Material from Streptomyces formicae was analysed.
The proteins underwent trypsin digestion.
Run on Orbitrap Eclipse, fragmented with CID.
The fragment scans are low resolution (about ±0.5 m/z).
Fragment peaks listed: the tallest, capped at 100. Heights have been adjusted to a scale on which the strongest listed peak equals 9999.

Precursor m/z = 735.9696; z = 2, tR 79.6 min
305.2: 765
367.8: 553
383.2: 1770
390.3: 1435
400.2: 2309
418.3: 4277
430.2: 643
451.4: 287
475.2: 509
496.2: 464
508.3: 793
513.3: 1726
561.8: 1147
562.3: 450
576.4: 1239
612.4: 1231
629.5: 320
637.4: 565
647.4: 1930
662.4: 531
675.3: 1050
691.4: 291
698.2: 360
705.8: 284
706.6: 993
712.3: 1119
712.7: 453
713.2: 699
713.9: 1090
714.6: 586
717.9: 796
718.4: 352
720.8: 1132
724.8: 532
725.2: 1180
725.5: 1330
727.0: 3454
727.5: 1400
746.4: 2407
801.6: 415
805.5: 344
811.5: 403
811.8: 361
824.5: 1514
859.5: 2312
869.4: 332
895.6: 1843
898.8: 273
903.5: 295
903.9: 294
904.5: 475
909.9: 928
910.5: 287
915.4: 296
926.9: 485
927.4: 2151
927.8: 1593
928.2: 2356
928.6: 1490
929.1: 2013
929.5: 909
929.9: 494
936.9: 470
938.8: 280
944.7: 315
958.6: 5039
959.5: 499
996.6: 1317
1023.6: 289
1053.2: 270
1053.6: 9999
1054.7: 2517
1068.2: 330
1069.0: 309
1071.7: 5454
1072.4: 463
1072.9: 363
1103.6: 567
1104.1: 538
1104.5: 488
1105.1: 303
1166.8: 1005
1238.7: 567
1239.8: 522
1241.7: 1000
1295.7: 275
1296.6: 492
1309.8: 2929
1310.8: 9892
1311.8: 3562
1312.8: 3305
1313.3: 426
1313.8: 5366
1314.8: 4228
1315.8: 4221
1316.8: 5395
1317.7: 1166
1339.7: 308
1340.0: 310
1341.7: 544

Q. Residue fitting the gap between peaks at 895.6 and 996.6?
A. It works out to 101.0, which fits threonine (T) (residue mass 101.0).

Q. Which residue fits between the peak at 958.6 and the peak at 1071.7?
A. Measured gap 113.1 versus residue mass 113.1: a match to leucine or isoleucine (L/I).

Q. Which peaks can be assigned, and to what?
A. 400.2 [y3], 513.3 [y4], 612.4 [y5], 725.5 [y6], 824.5 [y7], 895.6 [y8], 996.6 [y9], 1053.6 [y10], 418.3 [b1], 475.2 [b2], 576.4 [b3], 647.4 [b4], 746.4 [b5], 859.5 [b6], 958.6 [b7], 1071.7 [b8], 383.2 [y3-NH3], 496.2 [y4-NH3], 629.5 [b4-H2O], 390.3 [a1], 727.0 [p-H2O++], 959.5 [b7 iso1], 1054.7 [y10 iso1]

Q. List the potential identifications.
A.
- (+304.21)-IGTAVLVLPQR: 99%

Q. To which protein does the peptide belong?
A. Hydride transferase 1 (KY5_0706, A0A291Q2M9), residues 85 to 95.